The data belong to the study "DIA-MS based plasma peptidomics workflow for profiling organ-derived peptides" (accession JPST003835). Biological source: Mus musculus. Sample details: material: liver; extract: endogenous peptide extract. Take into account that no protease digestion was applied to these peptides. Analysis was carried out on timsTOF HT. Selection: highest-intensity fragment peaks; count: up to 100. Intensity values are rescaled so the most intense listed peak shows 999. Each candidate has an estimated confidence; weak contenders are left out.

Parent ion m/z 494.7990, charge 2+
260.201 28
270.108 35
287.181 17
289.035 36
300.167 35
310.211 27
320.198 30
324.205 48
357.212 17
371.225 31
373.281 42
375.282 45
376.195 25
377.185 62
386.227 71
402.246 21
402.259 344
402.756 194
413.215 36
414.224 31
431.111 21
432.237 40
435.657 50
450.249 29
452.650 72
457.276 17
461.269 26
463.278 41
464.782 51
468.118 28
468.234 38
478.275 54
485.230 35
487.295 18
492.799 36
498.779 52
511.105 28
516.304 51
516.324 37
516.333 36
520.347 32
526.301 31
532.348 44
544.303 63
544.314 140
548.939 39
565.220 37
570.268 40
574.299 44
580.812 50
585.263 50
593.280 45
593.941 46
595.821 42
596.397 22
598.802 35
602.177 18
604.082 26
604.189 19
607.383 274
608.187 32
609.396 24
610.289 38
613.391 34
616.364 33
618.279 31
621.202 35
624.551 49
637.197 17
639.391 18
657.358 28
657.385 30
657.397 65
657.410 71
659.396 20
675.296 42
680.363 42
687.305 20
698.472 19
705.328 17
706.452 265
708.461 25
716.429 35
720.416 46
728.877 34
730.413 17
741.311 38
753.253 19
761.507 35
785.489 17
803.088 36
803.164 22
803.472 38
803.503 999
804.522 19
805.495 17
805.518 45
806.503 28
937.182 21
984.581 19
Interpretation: GQPVSFLLK, probability 0.99
Precursor mass error: +8.2 ppm; Backbone bonds with an ion: 6 of 8; Protein match: Arginase-1 (Arg1, Q61176); Residues: 142-150; Taxon: Mus musculus; Order not shown by the fragments: G1-Q2, L8-K9
Ion assignments: 260.20: y2, 373.28: y3, 402.26: y7++, 457.28: y8-H2O++, 520.35: y4, 544.31: internal PVSFL, 607.38: y5, 657.40: internal PVSFLL, 706.45: y6, 785.49: y7-H2O, 803.50: y7